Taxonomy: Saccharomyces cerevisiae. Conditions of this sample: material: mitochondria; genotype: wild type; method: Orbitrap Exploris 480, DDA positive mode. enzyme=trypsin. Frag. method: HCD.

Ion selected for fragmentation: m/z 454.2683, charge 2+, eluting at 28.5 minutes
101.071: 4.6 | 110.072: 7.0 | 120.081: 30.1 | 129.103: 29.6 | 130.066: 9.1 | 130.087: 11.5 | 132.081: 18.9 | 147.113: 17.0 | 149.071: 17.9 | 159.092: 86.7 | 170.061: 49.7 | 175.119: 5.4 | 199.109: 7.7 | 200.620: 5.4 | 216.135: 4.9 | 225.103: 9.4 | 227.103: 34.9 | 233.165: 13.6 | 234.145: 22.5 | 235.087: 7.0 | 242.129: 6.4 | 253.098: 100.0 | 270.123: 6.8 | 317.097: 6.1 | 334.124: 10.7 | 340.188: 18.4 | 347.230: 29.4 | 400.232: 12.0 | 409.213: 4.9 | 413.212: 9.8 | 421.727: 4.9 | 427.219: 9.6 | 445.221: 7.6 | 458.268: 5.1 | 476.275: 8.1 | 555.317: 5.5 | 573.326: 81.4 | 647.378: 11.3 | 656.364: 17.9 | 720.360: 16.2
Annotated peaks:
- y1 +K, 147.113
- y2 +S, 234.145
- y3 +L, 347.230
- y6 +TAQ, 647.378
- y1-H2O, 129.103
- y1-NH3, 130.087
- y2-H2O, 216.135
- y4-NH3, 458.268
- b6-H2O, 656.364
- a2, 233.165
- imm. Q, 101.071
- imm. F, 120.081
Putative IDs:
1. FITAQLSK	almost certain
PTMs: none
Elemental formula: C42H70N10O12
Calculated mass: 906.5175 Da
Precursor mass error: +5.0 ppm
Bonds covered: 4 of 7
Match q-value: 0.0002
Precursor neutral mass: 906.522 Da
Order taken from the database: F1-I2, T3-Q5